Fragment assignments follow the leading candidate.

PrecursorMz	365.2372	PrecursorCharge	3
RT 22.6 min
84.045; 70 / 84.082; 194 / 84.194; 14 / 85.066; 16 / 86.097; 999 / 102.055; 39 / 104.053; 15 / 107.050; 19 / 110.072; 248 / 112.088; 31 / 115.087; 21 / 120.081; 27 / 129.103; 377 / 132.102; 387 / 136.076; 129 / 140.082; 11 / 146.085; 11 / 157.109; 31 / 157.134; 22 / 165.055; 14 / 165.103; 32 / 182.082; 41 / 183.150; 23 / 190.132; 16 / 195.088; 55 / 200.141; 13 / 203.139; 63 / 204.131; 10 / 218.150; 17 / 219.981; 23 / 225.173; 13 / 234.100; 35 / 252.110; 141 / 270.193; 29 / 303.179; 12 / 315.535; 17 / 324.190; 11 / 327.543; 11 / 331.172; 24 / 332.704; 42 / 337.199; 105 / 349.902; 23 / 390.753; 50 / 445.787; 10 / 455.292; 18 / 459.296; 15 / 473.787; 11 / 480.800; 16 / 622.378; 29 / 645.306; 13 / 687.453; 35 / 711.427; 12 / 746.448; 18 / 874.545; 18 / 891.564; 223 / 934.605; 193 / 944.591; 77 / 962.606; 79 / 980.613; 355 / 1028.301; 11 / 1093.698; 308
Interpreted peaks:
* 86.097 = imm(L/I)
* 132.102 = y1
* 1093.698 = p
* 110.072 = imm(H)
* 891.564 = b7
* 84.082 = imm(K-NH3)
* 934.605 = a8
* 962.606 = b8
* 944.591 = b8-H2O
* 203.139 = y2
* 332.704 = b5(2+)
* 687.453 = y6
* 112.088 = imm(R-NH3)
* 270.193 = b2
* 874.545 = b7-NH3
* 746.448 = b6-NH3
* 200.141 = internal KA
* 324.190 = b5-NH3(2+)
* 204.131 = b3(2+)
Potential peptides:
#1 RIHTRVKAL [high]
Mods: none; Formula: C48H88N18O11; Error: +1.6 ppm; Matched intensity: 60%; Bond coverage: 5 of 8; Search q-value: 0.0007; Organism: Homo sapiens; Measured neutral mass: 1092.690 Da

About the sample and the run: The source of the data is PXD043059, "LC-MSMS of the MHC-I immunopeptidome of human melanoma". In terms of species, the sample is from Homo sapiens. Conditions of this sample: extract: MHC class I immunoprecipitated peptides. The peptides went into the measurement without being digested by a protease. Spectrometer: orbitrap.